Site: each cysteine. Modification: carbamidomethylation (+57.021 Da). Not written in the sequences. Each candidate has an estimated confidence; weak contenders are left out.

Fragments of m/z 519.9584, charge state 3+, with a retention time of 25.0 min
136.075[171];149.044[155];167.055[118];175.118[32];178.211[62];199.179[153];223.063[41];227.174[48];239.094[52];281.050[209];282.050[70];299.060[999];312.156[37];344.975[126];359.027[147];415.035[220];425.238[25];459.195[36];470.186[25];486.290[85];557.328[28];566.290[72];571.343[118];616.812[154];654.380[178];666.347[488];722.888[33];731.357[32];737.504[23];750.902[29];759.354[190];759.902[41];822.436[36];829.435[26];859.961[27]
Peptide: LIVTGATREEALER [probable]
Monoisotopic mass: 1556.8522 Da
Error: +0.7 ppm
Intensity explained: 23%
Cleavages seen: 5 of 13
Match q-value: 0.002
Protein: Biotin-dependent acyl-coenzyme A carboxylase alpha3 subunit (accA3, I7G6G9)
Protein positions: 395-408
Protein's organism: Mycolicibacterium smegmatis
Observed mass: 1556.853 Da
Order taken from the database: G5-E13
Annotation: 175.118: y1, 199.179: a2, 227.174: b2, 566.290: y10++, 616.812: y11++, 666.347: y12++, 722.888: y13++
Likely also present: CRVNSAAFPAPIEK, charge 3, m/z 520.60; its peaks: 486.290: y4, 557.328: y5, 654.380: y6, 759.354: b7

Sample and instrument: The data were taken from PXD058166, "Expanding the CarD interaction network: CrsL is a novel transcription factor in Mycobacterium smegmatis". The sample was prepared from Mycolicibacterium smegmatis. Sample details: material: cells; genotype: wild type (untagged); time: stationary phase (24 h); medium: Middlebrook 7H9 with 0.2% glycerol and 0.05% Tween 80; extract: anti-FLAG immunoprecipitation eluate. Digested with trypsin. Fragmentation was carried out by HCD, with Orbitrap Fusion Lumos as the instrument.